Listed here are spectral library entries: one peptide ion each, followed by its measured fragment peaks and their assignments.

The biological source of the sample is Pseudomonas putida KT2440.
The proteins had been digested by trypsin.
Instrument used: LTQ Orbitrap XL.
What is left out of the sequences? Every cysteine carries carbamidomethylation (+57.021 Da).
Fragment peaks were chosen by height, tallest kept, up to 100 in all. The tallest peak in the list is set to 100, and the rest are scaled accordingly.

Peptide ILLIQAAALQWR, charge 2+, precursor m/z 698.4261
(101.07,12)(Imm-Q) (104.05,11) (110.07,10) (120.08,53)
(129.10,14) (136.08,14) (175.12,13)(y1) (187.07,7)
(199.18,58)(a2) (201.12,4) (227.17,100)(b2) (256.09,3)
(340.26,44)(b3) (517.25,20) (673.38,13)(y5) (731.39,28)
(744.42,33)(y6) (815.45,46)(y7) (830.45,11) (943.51,71)(y8)
(990.48,7) (1056.59,30)(y9) (1121.53,3) (1169.67,14)(y10)
P(correct): 99%